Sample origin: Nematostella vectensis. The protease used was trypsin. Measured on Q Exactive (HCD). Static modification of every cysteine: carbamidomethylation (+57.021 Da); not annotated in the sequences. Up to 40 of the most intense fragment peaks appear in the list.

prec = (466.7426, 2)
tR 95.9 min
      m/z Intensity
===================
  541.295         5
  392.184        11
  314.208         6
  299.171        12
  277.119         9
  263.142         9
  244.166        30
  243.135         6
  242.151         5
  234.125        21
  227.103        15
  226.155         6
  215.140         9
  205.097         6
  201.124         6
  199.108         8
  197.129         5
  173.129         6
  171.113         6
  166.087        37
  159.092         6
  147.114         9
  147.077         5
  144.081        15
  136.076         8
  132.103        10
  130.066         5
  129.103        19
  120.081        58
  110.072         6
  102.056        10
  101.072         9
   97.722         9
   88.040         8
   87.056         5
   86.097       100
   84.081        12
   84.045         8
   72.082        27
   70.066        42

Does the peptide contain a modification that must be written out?
None to report.

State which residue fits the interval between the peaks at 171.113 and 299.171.
Delta = 128.058; match: glutamine (Q) (residue mass 128.059).

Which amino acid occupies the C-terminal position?
Phenylalanine (F)

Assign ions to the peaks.
166.087: y1
392.184: y3
171.113: b2
299.171: b3
541.295: b5
277.119: y2-H2O
199.108: int(EP-CO)
215.140: int(LE-CO)
227.103: int(EP)
242.151: int(QL)
243.135: int(LE)
70.066: immonium P
72.082: immonium V
84.045: immonium E-H2O
86.097: immonium L/I
101.072: immonium Q
102.056: immonium E
120.081: immonium F

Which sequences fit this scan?
VAQLEPEF
Confidence: good

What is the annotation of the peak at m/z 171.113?
Ion b2 is the peak at m/z 171.113: the first 2 residues (VA), charge 1+.